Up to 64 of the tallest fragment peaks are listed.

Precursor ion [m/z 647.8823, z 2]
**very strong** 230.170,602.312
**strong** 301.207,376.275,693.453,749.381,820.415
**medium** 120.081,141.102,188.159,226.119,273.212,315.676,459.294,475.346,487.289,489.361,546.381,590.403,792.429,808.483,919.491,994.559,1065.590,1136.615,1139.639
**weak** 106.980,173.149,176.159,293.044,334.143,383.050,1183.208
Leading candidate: (tmt)-AWDFAVK(tmt)
Reliability: very strong
Not ruled out: none found
Molecular formula: C57[13C]8H97N11[15N]2O14; Calculated monoisotopic mass: 1293.7487 Da; Error: +1.0 ppm; Explained intensity: 82%; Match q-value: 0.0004; Source protein: Acyl-CoA dehydrogenase family member 10 (ACAD10, Q6JQN1); Observed mass: 1293.750 Da; Specificity: one end was not made by the enzyme
Assigned peaks: 230.170: tag ion, 602.312: b3, 376.275: y1, 301.207: b1, 693.453: y4, 749.381: b4, 820.415: b5, 273.212: a1, 475.346: y2, 994.559: y6, 546.381: y3, 808.483: y5, 919.491: b6, 487.289: b2, 792.429: a5, 120.081: imm. F, 459.294: a2

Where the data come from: This one is from Homo sapiens. Conditions of this sample: material: lysate mix of HEK293, K-562, HepG2 cells and placenta; method: kinobeads pull-down, TMT labelled. The sample was digested using trypsin.